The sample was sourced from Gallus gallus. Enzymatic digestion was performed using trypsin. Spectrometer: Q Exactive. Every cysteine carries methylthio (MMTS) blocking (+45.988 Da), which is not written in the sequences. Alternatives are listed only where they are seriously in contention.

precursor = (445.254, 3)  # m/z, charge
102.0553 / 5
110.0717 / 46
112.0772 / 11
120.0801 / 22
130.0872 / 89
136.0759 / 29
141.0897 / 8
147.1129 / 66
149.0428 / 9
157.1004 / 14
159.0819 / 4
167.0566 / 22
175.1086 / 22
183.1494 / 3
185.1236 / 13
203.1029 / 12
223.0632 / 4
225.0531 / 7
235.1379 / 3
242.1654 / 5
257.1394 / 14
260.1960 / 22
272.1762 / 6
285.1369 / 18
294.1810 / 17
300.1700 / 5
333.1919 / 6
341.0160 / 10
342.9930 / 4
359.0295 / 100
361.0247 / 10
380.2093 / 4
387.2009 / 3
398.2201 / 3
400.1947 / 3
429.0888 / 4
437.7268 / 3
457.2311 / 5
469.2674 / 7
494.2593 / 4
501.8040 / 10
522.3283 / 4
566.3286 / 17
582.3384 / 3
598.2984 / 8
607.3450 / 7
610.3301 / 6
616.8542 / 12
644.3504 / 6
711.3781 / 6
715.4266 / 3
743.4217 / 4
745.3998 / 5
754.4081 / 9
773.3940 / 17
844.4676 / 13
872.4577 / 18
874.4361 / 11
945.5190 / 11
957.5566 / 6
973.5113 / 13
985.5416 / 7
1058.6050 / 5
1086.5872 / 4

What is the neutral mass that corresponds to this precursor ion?
1332.740 Da; that is (m/z − 1.00728) times 3.

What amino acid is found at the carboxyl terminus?
Lysine [K].

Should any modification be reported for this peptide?
No, none to report.

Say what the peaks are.
147.1129	y1
260.1960	y2
522.3283	y4
501.8040	y8++
566.3286	y9++
616.8542	y10++
203.1029	b2
130.0872	y1-NH3
175.1086	a2
400.1947	int(ENR)
102.0553	imm. E
136.0759	imm. Y

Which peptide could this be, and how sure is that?
1. TTENRPIYVLK, probability 0.99

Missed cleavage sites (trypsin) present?
No site was missed.

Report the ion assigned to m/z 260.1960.
The m/z 260.1960 peak is y2, meaning the last 2 residues (LK), charge 1+.

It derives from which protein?
Carboxypeptidase A1 (CPA1, F6UZI0), residues 169 to 179; the same sequence is also encoded elsewhere (other genes: 1).